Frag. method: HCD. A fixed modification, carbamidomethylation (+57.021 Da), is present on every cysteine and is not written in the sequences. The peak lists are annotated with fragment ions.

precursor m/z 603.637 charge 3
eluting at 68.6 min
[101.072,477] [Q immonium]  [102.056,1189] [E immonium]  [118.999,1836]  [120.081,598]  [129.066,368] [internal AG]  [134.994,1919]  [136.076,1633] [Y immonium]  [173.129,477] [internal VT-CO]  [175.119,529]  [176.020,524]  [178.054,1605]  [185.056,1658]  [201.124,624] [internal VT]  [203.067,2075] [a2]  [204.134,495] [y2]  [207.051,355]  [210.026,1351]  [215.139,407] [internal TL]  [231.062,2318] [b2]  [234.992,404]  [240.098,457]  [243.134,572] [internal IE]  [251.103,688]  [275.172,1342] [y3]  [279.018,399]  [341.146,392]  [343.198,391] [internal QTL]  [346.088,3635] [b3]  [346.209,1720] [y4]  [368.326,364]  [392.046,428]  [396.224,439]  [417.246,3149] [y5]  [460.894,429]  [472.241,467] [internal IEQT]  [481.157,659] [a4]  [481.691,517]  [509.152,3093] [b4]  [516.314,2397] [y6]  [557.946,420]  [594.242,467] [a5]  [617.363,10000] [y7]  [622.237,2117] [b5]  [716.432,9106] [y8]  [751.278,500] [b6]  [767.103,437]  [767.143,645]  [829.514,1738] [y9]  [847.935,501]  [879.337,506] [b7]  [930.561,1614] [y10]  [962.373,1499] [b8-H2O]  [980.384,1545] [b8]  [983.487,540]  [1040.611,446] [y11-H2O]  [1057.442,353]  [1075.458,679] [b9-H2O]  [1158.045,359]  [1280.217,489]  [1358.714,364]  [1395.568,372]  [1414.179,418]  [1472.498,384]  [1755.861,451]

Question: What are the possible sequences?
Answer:
* DDDYIEQTLVTVAAAGK: 99%

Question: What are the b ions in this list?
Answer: b2, b3, b4, b5, b6, b7 and b8.

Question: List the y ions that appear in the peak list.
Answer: y2, y3, y4, y5, y6, y7, y8, y9 and y10.

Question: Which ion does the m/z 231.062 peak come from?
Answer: The identity of the m/z 231.062 peak is b2: the first 2 residues (DD), charge 1+.